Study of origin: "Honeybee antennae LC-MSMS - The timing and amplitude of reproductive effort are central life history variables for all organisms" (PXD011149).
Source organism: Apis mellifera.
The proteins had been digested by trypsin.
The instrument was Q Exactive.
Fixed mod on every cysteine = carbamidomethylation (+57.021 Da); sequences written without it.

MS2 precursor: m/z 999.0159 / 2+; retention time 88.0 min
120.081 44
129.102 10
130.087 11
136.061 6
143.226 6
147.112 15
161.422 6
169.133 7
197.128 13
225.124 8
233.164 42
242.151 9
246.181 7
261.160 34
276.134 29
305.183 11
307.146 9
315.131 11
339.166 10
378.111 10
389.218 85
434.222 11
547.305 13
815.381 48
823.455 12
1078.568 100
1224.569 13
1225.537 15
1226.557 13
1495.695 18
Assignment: IFQINSTDPASYLLEASK
Est. probability: 90%
Also possible: none
PTMs: none | Theoretical neutral mass: 1996.0153 Da | Error: +1.0 ppm | Intensity explained: 68% | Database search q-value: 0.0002 | From protein: Vacuolar protein sorting-associated protein 16 homolog (409117, A0A7M7R538) | Order not shown by the fragments: I1-F2, I4-D8, P9-S11, Y12-L13, A16-S17
Explained peaks:
y1 147.112
y3 305.183
y4 434.222
y5 547.305
y7 823.455
y10 1078.568
b2 261.160
b3 389.218
y1-18 129.102
y1-17 130.087
a2 233.164
internal-QI 242.151
internal-FQ 276.134
imm(F) 120.081